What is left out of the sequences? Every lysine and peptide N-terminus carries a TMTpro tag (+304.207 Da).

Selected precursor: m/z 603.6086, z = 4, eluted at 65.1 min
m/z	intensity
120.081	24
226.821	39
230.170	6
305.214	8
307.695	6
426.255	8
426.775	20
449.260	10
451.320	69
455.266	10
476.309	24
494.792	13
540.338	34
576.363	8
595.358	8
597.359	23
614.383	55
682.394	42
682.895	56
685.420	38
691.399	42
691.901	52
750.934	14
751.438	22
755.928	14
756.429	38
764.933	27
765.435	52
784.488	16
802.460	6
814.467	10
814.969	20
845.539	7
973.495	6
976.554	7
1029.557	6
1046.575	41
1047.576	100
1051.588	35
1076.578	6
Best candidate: KDVQNTSFVVAYK
Match confidence: confident
Also possible: n/a
Elemental formula: C92[13C]21H182N20[15N]6O30
Calculated monoisotopic mass: 2410.4042 Da
Mass error: +0.5 ppm
Cleavages seen: 10 of 12
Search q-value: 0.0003
Taxon: Bdellovibrio bacteriovorus
Precursor neutral mass: 2410.405 Da
Order not shown by the fragments: K1-D2, T6-S7
Matched peaks: 120.08 = immonium F, 305.21 = tag ion, 307.70 = y2 2+, 426.78 = b2 2+, 451.32 = y1, 476.31 = b3 2+, 540.34 = b4 2+, 597.36 = b5 2+, 614.38 = y2, 682.39 = b7-H2O 2+, 682.90 = b7-H2O 2+ iso1, 685.42 = y3, 691.40 = b7 2+, 691.90 = b7 2+ iso1, 755.93 = b8-H2O 2+, 764.93 = b8 2+, 784.49 = y4, 814.47 = b9 2+

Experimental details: Sampled organism(s): Bdellovibrio bacteriovorus HD100. Sample conditions: strain: HD100 and K-12 MG1655; material: cell pellet; genotype: wild type; medium: Ca/HEPES buffer. The peptides result from digestion with trypsin. The spectra were recorded on Orbitrap Fusion Lumos.